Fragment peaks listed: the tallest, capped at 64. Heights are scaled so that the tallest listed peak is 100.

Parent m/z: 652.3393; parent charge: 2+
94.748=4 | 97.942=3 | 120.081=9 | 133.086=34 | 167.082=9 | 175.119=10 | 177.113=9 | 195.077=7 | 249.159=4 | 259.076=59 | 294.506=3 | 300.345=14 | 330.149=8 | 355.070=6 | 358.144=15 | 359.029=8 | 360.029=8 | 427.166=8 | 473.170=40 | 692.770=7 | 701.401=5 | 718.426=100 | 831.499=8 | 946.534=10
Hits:
#1 Q[-17.0265]M[+15.9949]VDIPSFLVR (70%)
Fragment assignments: immonium F 120.081; y1 175.119; b2-64 195.077; b2 259.076; a3 330.149; b3 358.144; b4 473.170; y6-17 701.401; y6 718.426; y8 946.534

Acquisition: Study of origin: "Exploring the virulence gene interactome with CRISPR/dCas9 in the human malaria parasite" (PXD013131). In terms of species, the sample is from Plasmodium falciparum 3D7. The digestion used trypsin. Peptides were fragmented with HCD and the spectra were recorded on Q Exactive HF-X.